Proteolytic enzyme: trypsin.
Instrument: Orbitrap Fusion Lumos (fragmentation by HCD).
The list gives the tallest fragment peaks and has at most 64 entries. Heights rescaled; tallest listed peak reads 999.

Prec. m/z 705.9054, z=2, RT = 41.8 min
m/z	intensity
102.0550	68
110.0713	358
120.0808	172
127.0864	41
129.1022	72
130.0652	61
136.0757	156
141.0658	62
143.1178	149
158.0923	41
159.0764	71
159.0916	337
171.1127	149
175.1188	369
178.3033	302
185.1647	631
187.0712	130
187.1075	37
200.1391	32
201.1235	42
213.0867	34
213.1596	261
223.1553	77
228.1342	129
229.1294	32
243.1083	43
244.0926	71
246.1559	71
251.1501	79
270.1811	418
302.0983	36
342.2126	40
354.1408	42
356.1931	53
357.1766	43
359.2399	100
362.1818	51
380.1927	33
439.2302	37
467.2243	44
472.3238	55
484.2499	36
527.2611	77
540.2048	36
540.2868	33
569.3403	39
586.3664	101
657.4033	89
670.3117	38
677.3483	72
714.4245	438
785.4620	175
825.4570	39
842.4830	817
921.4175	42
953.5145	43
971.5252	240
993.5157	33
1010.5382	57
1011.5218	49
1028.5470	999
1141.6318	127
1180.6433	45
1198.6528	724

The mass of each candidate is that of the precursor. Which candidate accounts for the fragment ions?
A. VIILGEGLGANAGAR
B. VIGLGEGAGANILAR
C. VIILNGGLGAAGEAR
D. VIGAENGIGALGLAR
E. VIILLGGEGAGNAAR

(B)

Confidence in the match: confident, 99%
Peaks accounted for: {"immonium E": 102.0550, "int(IG-CO)": 143.1178, "y1-NH3": 158.0923, "int(GE-CO)": 159.0764, "int(IG)": 171.1127, "y1": 175.1188, "a2": 185.1647, "int(GE)": 187.0712, "int(NI-CO)": 200.1391, "b2": 213.1596, "int(NI)": 228.1342, "y2-NH3": 229.1294, "int(GAN)": 243.1083, "int(GEG)": 244.0926, "y2": 246.1559, "b3": 270.1811, "y3-NH3": 342.2126, "int(GANI)": 356.1931, "int(GLGE)": 357.1766, "y3": 359.2399, "y4": 472.3238, "y5": 586.3664, "y6": 657.4033, "y7": 714.4245, "y8": 785.4620, "y9": 842.4830, "y10-H2O": 953.5145, "y10": 971.5252, "y11-H2O": 1010.5382, "y11-NH3": 1011.5218, "y11": 1028.5470, "y12": 1141.6318, "y13-H2O": 1180.6433, "y13": 1198.6528}